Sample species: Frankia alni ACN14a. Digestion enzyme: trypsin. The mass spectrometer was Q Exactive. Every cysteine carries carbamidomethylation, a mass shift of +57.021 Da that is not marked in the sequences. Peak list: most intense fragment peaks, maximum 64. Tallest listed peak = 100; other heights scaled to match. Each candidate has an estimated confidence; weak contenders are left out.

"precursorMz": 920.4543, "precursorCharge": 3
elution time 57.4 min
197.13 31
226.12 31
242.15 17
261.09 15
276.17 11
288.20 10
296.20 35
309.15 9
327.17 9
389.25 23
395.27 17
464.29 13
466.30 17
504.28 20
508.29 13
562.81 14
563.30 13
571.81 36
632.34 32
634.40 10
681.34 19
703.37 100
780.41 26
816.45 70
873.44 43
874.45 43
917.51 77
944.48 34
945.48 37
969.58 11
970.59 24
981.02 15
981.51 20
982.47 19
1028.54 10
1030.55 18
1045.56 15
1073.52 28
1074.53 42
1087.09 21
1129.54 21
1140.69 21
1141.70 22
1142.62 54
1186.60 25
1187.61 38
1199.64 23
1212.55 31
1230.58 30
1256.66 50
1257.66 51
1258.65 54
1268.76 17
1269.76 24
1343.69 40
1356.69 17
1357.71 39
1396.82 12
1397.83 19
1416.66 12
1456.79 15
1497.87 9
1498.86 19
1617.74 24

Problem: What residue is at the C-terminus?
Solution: R, that is, arginine.

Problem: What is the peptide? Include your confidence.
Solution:
#1 MEIGLHVSDFTWSGGPQTLAQDLTR, confident, 99%

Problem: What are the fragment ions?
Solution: 226.12 (internal PQ) | 261.09 (b2) | 276.17 (y2) | 309.15 (internal PQT-H2O) | 327.17 (internal PQT) | 389.25 (y3) | 504.28 (y4) | 562.81 (y10-H2O++) | 563.30 (y10-NH3++) | 571.81 (y10++) | 632.34 (y5) | 681.34 (b6) | 703.37 (y6) | 780.41 (b7) | 816.45 (y7) | 917.51 (y8) | 982.47 (b9) | 1028.54 (y9-NH3) | 1045.56 (y9) | 1129.54 (b10) | 1142.62 (y10) | 1199.64 (y11) | 1230.58 (b11) | 1256.66 (y12) | 1257.66 (y12 13C) | 1258.65 (y12 13C2) | 1343.69 (y13) | 1416.66 (b12) | 1617.74 (b15)

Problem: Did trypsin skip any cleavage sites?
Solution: Count: 0.

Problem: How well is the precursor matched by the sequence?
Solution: The calculated m/z is 920.4534, so the error is +0.9 ppm.

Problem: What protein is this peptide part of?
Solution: Monooxygenase (FRAAL3435, Q0RK79), residues 1 to 25.

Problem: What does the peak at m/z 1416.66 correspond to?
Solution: At m/z 1416.66: b12, corresponding to the first 12 residues (MEIGLHVSDFTW), charge 1+.